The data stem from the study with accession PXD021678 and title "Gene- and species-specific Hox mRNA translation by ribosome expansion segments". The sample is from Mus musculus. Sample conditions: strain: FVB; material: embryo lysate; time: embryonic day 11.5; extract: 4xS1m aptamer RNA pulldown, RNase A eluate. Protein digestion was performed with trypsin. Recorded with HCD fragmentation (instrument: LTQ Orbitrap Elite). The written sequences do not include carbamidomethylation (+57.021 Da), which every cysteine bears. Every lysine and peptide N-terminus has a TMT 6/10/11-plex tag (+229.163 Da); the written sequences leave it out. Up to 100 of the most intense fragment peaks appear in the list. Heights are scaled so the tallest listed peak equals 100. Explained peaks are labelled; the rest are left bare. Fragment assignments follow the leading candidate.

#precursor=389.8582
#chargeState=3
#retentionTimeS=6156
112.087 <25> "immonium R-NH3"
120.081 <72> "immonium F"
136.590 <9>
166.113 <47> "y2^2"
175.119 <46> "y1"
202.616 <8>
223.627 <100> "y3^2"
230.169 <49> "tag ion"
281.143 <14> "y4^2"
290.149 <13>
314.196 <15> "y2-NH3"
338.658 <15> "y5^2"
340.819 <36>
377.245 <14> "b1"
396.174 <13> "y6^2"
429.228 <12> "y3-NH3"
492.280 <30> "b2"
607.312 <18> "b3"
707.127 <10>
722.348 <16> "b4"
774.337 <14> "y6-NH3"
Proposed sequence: FDDDDRR
Estimated confidence: 99%
Theoretical neutral mass: 1166.5519 Da
Bonds covered: 6 of 6
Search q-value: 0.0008
From protein: Lupus La protein homolog (Ssb, P32067)